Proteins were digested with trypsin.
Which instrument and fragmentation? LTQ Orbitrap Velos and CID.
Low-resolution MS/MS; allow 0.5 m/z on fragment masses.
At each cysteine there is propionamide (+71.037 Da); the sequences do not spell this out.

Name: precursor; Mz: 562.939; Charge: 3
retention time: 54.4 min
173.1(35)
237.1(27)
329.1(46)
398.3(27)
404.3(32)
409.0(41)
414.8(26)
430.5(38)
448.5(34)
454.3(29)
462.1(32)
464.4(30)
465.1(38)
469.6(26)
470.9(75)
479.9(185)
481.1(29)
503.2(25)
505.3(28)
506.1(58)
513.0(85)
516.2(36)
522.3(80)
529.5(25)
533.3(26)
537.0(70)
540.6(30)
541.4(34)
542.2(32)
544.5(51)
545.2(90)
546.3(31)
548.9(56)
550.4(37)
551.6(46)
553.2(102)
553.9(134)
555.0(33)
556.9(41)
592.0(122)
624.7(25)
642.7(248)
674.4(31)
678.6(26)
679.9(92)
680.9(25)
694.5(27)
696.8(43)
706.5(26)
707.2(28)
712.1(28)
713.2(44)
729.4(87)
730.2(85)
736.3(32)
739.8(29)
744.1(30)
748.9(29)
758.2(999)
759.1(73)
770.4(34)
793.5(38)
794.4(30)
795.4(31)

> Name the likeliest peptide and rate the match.
TAGCTSAGPHFNPLSR
Posterior probability: 0.99

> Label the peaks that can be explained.
y9++ 513.0
y11++ 592.0
y12++ 642.7
y13++ 729.4
y14++ 758.2
b2+ 173.1
b5+ 505.3

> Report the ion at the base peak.
The peak at m/z 758.2 is y14++: the last 14 residues (GCTSAGPHFNPLSR), charge 2+.

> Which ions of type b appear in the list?
b2 and b5.

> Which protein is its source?
Superoxide dismutase [Cu-Zn] (SOD1, P00441), residues 55 to 70.

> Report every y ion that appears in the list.
y9, y11, y12, y13 and y14.